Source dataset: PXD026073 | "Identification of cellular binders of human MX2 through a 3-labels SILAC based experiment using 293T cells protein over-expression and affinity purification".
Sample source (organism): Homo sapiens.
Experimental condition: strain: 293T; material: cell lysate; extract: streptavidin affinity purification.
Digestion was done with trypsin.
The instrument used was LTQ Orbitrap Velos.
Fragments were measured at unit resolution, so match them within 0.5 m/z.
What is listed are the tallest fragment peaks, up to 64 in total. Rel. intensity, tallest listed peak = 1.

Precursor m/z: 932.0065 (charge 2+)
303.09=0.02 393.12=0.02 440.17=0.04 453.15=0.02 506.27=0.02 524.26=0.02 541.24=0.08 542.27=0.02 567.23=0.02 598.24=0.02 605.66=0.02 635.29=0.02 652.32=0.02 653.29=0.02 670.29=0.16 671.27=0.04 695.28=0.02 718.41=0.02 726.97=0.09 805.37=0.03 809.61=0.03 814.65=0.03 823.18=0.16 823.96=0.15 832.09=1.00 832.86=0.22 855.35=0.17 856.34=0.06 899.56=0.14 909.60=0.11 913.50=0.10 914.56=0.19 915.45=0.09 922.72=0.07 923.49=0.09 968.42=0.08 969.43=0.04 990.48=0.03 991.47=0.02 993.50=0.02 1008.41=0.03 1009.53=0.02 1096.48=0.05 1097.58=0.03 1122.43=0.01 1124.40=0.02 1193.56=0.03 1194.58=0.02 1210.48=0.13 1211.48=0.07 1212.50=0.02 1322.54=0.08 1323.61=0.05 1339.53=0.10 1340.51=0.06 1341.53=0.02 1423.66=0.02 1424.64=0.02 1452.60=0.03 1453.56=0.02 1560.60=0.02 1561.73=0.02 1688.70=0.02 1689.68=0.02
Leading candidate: SLPLLENQIK[+57.0215]ETHQR
Reliability: likely, 70%
Close rivals: none found
Observed mass: 1861.998 Da
Marked peaks: 303.09 is y2+; 440.17 is y3+; 541.24 is y4+; 670.29 is y5+; 855.35 is y6+; 968.42 is y7+; 1096.48 is y8+; 1210.48 is y9+; 1339.53 is y10+; 1452.60 is y11+; 726.97 is y11++; 832.09 is y13++; 524.26 is b5+; 653.29 is b6+; 1008.41 is b9+; 1193.56 is b10+; 1423.66 is b12+; 1560.60 is b13+; 652.32 is y5-H2O+; 393.12 is b4-H2O+; 506.27 is b5-H2O+; 635.29 is b6-H2O+; 990.48 is b9-H2O+; 542.27 is y4+ isotope; 671.27 is y5+ isotope; 856.34 is y6+ isotope; 969.43 is y7+ isotope; 1009.53 is b9+ isotope; 1097.58 is y8+ isotope; 1194.58 is b10+ isotope; 1211.48 is y9+ isotope; 1340.51 is y10+ isotope; 1424.64 is b12+ isotope; 1453.56 is y11+ isotope; 1561.73 is b13+ isotope